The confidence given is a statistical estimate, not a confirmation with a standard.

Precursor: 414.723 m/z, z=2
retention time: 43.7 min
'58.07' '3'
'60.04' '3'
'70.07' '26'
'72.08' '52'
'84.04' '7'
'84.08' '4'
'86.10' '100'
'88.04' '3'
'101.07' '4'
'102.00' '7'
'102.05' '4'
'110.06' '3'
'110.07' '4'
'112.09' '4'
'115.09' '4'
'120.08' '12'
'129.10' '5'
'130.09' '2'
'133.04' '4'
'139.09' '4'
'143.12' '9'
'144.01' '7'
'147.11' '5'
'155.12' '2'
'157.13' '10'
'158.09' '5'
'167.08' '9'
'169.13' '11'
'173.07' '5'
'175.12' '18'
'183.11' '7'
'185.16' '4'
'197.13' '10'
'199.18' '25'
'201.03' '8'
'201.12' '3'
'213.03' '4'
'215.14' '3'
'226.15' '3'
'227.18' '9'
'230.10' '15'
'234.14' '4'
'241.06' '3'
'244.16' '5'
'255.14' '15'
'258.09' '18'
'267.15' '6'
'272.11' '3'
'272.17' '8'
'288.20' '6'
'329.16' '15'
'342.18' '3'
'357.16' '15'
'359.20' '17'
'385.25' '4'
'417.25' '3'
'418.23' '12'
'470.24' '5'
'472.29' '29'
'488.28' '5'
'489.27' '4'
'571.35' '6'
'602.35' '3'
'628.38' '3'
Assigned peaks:
175.12  y1
272.17  y2
359.20  y3
472.29  y4
197.13  b2
357.16  b3
470.24  b4
158.09  y1-NH3
255.14  y2-NH3
342.18  y3-NH3
169.13  a2
329.16  a3
183.11  internal-IS-H2O
201.12  internal-IS
60.04  immonium S
70.07  immonium P
86.10  immonium L/I
112.09  immonium R-NH3
133.04  immonium C(cam)
Ranking:
* T(-h2o)LC(cam)ISPR (0.85)
Mods: dehydration on T1 and carbamidomethylation on C3 | Chemical formula: C35H61N11O10S | Monoisotopic mass: 827.4324 Da | Matched intensity: 48% | Backbone bonds with an ion: 5 of 6 | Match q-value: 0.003 | Species: Homo sapiens | Precursor neutral mass: 827.431 Da | Order not fixed by the main ion series: T1-L2

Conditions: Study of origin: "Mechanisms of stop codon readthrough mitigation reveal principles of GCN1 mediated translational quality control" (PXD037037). Organisms in this study: Caenorhabditis elegans and Homo sapiens. Digest: trypsin. Recorded with HCD fragmentation (instrument: Q Exactive HF).